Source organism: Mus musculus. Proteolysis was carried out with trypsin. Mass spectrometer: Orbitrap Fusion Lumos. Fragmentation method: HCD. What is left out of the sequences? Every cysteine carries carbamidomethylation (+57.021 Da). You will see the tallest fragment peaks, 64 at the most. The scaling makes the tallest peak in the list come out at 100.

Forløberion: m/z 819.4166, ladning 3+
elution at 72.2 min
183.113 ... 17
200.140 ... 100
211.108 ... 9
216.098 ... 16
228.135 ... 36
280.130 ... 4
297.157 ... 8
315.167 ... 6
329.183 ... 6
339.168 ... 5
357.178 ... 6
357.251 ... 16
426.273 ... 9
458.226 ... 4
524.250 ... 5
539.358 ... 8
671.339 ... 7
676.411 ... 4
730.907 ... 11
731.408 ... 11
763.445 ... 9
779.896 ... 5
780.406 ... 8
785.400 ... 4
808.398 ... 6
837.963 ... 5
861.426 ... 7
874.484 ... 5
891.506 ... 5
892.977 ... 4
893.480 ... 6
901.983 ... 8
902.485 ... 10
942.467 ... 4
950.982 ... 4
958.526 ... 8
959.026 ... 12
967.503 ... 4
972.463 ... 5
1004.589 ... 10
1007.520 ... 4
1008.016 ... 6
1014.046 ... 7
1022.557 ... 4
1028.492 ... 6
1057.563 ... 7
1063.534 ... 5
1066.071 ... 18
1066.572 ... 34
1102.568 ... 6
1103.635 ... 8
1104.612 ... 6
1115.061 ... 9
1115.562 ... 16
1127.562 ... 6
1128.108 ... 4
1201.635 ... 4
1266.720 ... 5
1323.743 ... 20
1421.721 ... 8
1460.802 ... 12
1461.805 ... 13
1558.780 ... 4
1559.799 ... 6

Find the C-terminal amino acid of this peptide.
K (lysine).

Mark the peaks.
200.140: a2, 211.108: b2-NH3, 216.098: SQ internal, 228.135: b2, 297.157: b3-H2O, 315.167: b3, 329.183: LSQ internal, 339.168: IEN-H2O internal, 357.178: IEN internal, 357.251: y3, 426.273: y4-H3PO4, 458.226: SQIE internal, 524.250: y4, 539.358: y5-H3PO4, 676.411: y6-H3PO4, 730.907: y13-H3PO4^2, 731.408: y13-H3PO4^2 M+1, 763.445: y7-H3PO4, 779.896: y13^2, 861.426: y7, 891.506: y8-H3PO4, 901.983: y16-H3PO4^2, 902.485: y16-H3PO4^2 M+1, 942.467: y16-NH3^2, 950.982: y16^2, 958.526: y17-H3PO4^2, 959.026: y17-H3PO4^2 M+1, 972.463: y8-NH3, 1004.589: y9-H3PO4, 1007.520: y17^2, 1008.016: y17^2 M+1, 1022.557: y18-H3PO4^2, 1066.071: y19-H3PO4^2, 1066.572: y19-H3PO4^2 M+1, 1102.568: y9, 1115.061: y19^2, 1115.562: y19^2 M+1, 1201.635: y10, 1266.720: y11-H3PO4, 1323.743: y12-H3PO4, 1421.721: y12, 1460.802: y13-H3PO4, 1461.805: y13-H3PO4 M+1, 1558.780: y13

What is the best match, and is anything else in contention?
  NLSQIENVHGYVLQSHIS[Phospho]PLK (prob. 0.99)

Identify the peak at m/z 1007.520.
The m/z 1007.520 peak is y17^2, meaning the last 17 residues (IENVHGYVLQSHISPLK), charge 2+.